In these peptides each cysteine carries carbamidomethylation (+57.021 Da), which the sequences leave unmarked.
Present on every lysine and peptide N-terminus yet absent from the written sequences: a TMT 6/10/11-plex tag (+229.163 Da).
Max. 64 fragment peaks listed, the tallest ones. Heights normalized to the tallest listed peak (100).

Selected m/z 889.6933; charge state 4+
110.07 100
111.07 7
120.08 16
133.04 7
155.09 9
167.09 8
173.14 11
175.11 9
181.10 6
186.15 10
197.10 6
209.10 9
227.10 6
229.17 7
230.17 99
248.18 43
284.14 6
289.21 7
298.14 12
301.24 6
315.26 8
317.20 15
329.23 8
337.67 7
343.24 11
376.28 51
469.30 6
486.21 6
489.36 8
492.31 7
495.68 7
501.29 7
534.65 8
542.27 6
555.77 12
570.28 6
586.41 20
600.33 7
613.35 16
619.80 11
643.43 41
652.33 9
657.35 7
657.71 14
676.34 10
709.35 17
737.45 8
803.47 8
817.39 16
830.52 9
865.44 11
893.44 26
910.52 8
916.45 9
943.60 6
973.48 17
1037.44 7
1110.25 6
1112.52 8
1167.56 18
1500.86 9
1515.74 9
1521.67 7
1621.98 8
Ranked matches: {"SPWGCVGHGALYHSQSPEAFFAHCPGIK": "98%"}
Modifications: only the fixed ones; Precursor mass error: +1.7 ppm; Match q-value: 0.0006; Protein match: 2-oxoisovalerate dehydrogenase subunit beta, mitochondrial (BCKDHB, P21953); Protein positions: 184-211
Assignments: imm H at 110.07; imm F at 120.08; tag ion at 230.17; a1 at 289.21; int. PEA at 298.14; b1 at 317.20; y1 at 376.28; y2 at 489.36; b8 2+ at 555.77; b3 at 600.33; b10 2+ at 619.80; y4 at 643.43; b4 at 657.35; b11 2+ at 676.34; y5 at 803.47; b5 at 817.39; b6 at 916.45; b7 at 973.48; b9 at 1167.56

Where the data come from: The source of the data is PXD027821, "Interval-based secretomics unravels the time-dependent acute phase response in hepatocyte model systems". Sample source (organism): Homo sapiens. Conditions of this sample: material: secretome (cell culture supernatant). Digestion of the proteins employed trypsin. What were the spectra measured on? Q Exactive.